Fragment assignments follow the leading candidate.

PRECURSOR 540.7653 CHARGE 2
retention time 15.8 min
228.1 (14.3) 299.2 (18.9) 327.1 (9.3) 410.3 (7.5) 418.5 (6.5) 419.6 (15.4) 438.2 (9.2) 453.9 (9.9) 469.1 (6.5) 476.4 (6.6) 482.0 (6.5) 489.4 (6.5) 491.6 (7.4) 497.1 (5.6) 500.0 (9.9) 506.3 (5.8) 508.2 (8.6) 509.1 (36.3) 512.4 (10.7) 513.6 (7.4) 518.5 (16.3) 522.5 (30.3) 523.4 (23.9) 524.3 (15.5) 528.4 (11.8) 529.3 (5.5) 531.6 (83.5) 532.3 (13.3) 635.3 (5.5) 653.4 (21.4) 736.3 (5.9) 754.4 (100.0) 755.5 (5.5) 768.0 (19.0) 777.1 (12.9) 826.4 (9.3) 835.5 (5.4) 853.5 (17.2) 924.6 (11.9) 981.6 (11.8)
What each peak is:
228.1: b3
299.2: a4
327.1: b4
410.3: b5-H2O
453.9: y8-H2O^2
491.6: y9^2
506.3: y4-H2O
531.6: precursor-H2O^2
635.3: y5-H2O
653.4: y5
736.3: y6-H2O
754.4: y6
755.5: y6 isotope
835.5: y7-H2O
853.5: y7
924.6: y8
981.6: y9
Likeliest peptide: VGAVTETEM(+15.99)K
How sure: firm, 99%
Mods: oxidation on M9
Chemical formula: C44H77N11O18S
Theoretical neutral mass: 1079.5169 Da
Explained intensity: 54%

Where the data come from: Sample conditions: organism: groundwater microbial community; material: filtered groundwater biomass; setting: high-CO2 cold-water geyser groundwater; extract: SDS protein extract, in-gel tryptic digest. Protease: trypsin. Acquisition details: instrument LTQ Orbitrap Elite, fragmentation CID. Fragment m/z values are accurate only to about 0.5.